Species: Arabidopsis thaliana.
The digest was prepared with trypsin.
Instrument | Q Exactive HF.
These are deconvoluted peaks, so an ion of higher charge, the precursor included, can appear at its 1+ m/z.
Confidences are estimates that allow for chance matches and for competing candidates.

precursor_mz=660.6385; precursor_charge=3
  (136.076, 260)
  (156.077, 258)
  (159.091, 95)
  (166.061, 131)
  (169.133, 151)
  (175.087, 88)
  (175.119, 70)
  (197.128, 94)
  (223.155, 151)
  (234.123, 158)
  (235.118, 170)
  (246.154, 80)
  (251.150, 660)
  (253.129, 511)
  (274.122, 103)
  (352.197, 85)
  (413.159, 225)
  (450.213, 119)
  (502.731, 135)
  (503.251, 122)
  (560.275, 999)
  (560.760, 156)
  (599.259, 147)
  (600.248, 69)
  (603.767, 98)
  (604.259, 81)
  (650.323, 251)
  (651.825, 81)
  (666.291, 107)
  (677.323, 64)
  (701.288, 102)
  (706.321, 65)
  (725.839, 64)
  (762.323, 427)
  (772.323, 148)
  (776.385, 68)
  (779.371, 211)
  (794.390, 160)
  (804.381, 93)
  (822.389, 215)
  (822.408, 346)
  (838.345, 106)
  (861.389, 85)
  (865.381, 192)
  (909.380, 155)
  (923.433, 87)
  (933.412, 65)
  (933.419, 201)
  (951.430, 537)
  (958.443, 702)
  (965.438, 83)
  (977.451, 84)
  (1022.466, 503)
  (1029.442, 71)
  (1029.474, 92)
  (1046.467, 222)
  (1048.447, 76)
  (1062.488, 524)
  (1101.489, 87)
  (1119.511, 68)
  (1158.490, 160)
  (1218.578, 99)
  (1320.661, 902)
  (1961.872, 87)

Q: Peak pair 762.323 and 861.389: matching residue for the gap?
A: The gap comes to 99.066. The residue that fits is valine (V), residue mass 99.068.

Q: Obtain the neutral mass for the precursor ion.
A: (m/z − 1.00728) × 3 = 1978.894 Da.

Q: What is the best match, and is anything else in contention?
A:
- LHTFEGHEAPVYSVC[Carbamidomethyl]PH, secure, 99%

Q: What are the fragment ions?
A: 136.076 -> imm. Y | 156.077 -> y1 | 169.133 -> PV-CO internal | 197.128 -> PV internal | 223.155 -> a2 | 235.118 -> y2-H2O | 251.150 -> b2 | 253.129 -> y2 | 352.197 -> b3 | 413.159 -> y3 | 502.731 -> b9-H2O++ | 599.259 -> y5 | 706.321 -> PVYSVC[Carbamidomethyl] internal | 725.839 -> b13-H2O++ | 762.323 -> y6 | 794.390 -> a7 | 804.381 -> b7-H2O | 822.389 -> b7 | 861.389 -> y7 | 865.381 -> y15++ | 923.433 -> a8 | 933.419 -> b8-H2O | 951.430 -> b8 | 958.443 -> y8 | 1022.466 -> b9 | 1029.474 -> y9 | 1119.511 -> b10 | 1218.578 -> b11

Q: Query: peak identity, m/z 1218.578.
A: What appears at m/z 1218.578 is b11, namely the first 11 residues (LHTFEGHEAPV), charge 1+.